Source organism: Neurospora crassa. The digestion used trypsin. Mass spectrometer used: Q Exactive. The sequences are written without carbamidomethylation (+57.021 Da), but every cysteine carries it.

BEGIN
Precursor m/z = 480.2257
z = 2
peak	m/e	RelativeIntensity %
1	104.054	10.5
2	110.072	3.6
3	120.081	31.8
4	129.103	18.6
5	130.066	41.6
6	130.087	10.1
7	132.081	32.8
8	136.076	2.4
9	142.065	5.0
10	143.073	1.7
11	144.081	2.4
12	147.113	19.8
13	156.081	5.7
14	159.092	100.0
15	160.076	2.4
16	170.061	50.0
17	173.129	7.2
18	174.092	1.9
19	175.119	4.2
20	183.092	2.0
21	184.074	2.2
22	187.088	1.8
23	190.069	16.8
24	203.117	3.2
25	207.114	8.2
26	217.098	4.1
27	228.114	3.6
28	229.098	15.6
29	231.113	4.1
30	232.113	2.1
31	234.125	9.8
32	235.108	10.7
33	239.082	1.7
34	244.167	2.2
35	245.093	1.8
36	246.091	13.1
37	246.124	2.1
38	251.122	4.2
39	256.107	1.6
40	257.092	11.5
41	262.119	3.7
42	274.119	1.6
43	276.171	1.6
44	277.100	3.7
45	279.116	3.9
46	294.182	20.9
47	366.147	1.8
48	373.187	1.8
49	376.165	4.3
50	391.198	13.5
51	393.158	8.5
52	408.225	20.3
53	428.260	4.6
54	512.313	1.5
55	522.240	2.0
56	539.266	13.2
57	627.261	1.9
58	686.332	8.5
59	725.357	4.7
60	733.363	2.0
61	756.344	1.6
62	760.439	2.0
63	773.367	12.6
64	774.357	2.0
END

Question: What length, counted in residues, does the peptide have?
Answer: 7 residues long.

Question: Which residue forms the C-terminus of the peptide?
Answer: Lysine (K).

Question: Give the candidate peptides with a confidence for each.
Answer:
1. WSFMNFK, very strong, 99%

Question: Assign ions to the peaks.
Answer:
ion	m/z
y1	147.113
y2	294.182
y3	408.225
y4	539.266
y5	686.332
y6	773.367
b2	274.119
y1-H2O	129.103
y1-NH3	130.087
y2-H2O	276.171
y3-NH3	391.198
y4-NH3	522.240
y6-NH3	756.344
b2-H2O	256.107
a2	246.124
int SF-CO	207.114
int SF-H2O	217.098
int NF-CO	234.125
int SF	235.108
int MN	246.091
int FM-CO	251.122
int NF	262.119
int FM	279.116
int SFM	366.147
int FMN	393.158
Imm-M	104.054
Imm-F	120.081
Imm-W	159.092

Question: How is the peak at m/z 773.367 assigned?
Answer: m/z 773.367 = y6; the last 6 residues (SFMNFK), charge 1+.

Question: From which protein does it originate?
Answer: NADH-ubiquinone oxidoreductase 51 kDa subunit, mitochondrial (nuo-51, P24917), residues 108 to 114.